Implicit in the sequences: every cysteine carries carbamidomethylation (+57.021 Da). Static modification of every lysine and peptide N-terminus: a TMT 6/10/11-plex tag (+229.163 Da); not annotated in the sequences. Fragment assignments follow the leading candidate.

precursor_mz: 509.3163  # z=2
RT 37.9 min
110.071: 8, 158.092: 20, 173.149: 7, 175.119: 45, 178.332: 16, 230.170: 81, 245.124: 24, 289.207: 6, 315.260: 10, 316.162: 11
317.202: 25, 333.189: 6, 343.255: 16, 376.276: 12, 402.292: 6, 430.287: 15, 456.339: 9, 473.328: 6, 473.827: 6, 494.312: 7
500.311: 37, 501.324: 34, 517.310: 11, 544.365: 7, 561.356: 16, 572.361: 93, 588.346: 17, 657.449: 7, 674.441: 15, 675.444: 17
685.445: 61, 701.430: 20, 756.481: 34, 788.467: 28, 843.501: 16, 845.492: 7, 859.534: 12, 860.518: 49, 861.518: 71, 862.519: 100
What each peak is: y1 +R (175.119); y3 +AS (333.189); y5 +AL (517.310); y6 +A (588.346); y7 +L (701.430); b1 +S (317.202); b2 +L (430.287); b3 +A (501.324); b4 +A (572.361); b5 +L (685.445); b6 +A (756.481); y1-NH3 (158.092); y2-NH3 (245.124); y3-NH3 (316.162); a1 (289.207); a2 (402.292); a3 (473.328); a4 (544.365); a5 (657.449); prec-H2O²⁺ (500.311); tag ion (230.170)
Assignment: SLAALASR - confident
Monoisotopic mass: 1016.6181 Da
Precursor error: -0.1 ppm
Intensity explained: 57%
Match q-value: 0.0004
Protein: Large ribosomal subunit protein bL20m (MRPL20, Q9BYC9)
Organism: Homo sapiens
Measured neutral mass: 1016.618 Da

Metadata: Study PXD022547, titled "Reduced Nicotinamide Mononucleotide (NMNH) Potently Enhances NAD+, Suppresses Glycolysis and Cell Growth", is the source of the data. The material is from Homo sapiens. Conditions of this sample: material: cultured cells. Peptides were produced with trypsin as the protease. Recorded with HCD fragmentation (instrument: Orbitrap Fusion Lumos).